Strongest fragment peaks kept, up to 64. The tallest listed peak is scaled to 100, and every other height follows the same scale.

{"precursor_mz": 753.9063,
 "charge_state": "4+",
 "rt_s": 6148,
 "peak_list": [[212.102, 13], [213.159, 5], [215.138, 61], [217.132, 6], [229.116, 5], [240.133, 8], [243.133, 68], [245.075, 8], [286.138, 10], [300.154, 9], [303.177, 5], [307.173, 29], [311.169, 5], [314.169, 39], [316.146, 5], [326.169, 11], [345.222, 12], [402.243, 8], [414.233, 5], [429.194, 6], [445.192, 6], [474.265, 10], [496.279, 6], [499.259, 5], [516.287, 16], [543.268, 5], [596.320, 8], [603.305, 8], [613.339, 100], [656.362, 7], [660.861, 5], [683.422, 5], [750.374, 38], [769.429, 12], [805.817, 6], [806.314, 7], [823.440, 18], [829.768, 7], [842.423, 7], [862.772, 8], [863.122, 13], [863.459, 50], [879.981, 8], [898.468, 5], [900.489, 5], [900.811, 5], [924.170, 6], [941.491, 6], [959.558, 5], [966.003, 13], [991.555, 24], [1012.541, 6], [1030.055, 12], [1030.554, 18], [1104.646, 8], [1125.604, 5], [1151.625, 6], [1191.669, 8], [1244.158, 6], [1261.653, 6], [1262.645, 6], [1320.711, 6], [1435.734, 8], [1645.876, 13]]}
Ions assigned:
ion	m/z
y3	345.222
y4	474.265
y5	603.305
y6	750.374
y7	863.459
y8	991.555
y8++	496.279
y9	1104.646
y10	1191.669
y11	1320.711
y11++	660.861
y12	1435.734
y14	1645.876
y14++	823.440
y15++	879.981
y17++	966.003
y18++	1030.055
y22++	1244.158
y22+++	829.768
y24+++	900.489
y25+++	924.170
b2	243.133
b3	314.169
b23-NH3++	1261.653
a2	215.138
IV internal	213.159
DL internal	229.116
DE internal	245.075
VGE internal	286.138
GEL internal	300.154
DLP internal	326.169
KGDL internal	414.233
GELE internal	429.194
LDES internal	445.192
y18++ M+1	1030.554
Proposed peptide: LEAIVGELEKGDLPLDESLKIFEEGIR
ID confidence: very high
Modifications: none; Theoretical neutral mass: 3011.6067 Da; Error: -3.5 ppm; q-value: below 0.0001; From protein: Exodeoxyribonuclease 7 small subunit (xseB, A0A0K2GIV3); Taxon: Nitrospira moscoviensis; Neutral mass: 3011.596 Da; Stretches of unproven order: L1-E2, I4-V5, G6-E9, G11-D12, P14-L15, G25-R27

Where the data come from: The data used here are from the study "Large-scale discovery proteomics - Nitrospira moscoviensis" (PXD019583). Biological source: Nitrospira moscoviensis. Recorded for this sample: run type: fraction series; strain: M-1; genome: NZ_CP011801.1; material: cells; medium: NOB mineral salts medium with nitrite; setting: membrane bioreactor, steady state; extract: soluble protein fraction, high pH reversed-phase fractionated; fraction: high pH fraction 6. Protease: trypsin. Data acquired on Q Exactive.